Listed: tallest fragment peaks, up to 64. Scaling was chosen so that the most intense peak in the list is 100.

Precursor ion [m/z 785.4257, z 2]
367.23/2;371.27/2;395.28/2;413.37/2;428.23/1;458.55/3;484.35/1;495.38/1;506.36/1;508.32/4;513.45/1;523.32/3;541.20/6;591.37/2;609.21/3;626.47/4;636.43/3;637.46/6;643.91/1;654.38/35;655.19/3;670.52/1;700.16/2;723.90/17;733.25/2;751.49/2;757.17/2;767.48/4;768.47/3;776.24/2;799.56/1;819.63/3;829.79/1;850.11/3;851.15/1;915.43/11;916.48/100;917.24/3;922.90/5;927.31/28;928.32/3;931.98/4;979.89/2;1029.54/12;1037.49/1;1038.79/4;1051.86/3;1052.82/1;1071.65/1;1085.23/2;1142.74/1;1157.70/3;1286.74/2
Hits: {"GIIEQIPPMYSSVK[Label:13C(6)15N(2)]": "very strong, 99%"}
Modified residues: a heavy SILAC label on K14 | Elemental formula: C65[13C]6H116N14[15N]2O21S | Share of listed intensity explained: 57% | Backbone bonds with an ion: 6 of 13 | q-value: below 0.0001 | Species: Staphylococcus aureus
Marked peaks: {"y4": 428.23, "b5-H2O": 523.32, "b5": 541.20, "y5": 591.37, "a6": 626.47, "b6-H2O": 636.43, "b6-NH3": 637.46, "b6": 654.38, "b6 isotope": 655.19, "b7": 751.49, "y8": 916.48, "y9": 1029.54, "y10": 1157.70}

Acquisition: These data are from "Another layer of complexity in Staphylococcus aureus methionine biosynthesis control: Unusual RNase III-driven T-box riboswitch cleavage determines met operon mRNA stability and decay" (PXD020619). The biological material was derived from Staphylococcus aureus subsp. aureus str. Newman. Experimental condition: strain: Newman; material: cells; medium: chemically defined medium without methionine; treatment: methionine addition after methionine deprivation; dose: 10 mM methionine. Digestion was done with trypsin. Fragment m/z values are accurate only to about 0.5.